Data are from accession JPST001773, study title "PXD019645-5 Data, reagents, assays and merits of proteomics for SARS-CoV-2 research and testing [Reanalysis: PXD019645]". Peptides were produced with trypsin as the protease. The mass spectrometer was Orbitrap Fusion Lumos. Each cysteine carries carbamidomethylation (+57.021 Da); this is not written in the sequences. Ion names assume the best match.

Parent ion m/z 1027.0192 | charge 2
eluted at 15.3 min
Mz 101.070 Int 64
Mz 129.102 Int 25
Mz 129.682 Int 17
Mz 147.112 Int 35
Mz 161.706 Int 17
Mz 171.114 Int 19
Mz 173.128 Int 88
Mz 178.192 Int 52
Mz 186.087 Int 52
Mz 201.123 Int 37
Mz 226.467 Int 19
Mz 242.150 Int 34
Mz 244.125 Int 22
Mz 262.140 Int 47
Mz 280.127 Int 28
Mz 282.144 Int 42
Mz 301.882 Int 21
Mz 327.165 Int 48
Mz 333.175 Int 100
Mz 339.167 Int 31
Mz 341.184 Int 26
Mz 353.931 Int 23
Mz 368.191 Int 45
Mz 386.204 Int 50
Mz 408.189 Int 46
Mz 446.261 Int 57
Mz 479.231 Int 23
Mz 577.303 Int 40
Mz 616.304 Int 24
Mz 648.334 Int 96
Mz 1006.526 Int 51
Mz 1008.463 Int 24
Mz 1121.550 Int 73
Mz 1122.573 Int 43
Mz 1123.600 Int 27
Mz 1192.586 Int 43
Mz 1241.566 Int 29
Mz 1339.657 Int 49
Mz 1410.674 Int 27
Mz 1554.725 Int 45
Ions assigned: Q immonium (101.070); y1-H2O (129.102); y1 (147.112); internal-GL (171.114); a2 (173.128); internal-QG (186.087); b2 (201.123); internal-LQ (242.150); y2-H2O (244.125); y2 (262.140); y3 (333.175); b4-H2O (368.191); b4 (386.204); y4 (446.261); y5 (577.303); y6 (648.334); y10 (1006.526); y11 (1121.550); y12 (1192.586); y13 (1339.657); y14 (1410.674); y16 (1554.725)
Possible identities:
1. SLQGLGSAFADTSGIAMIADK (prob. 99%)
Modifications: none
Molecular formula: C88H145N23O31S
Calculated mass: 2052.0198 Da
Precursor mass error: +2.0 ppm
Share of listed intensity explained: 67%
Backbone bonds with an ion: 14 of 20
Order not shown by the fragments: S1-L2, Q3-G4, G6-S7, T12-I15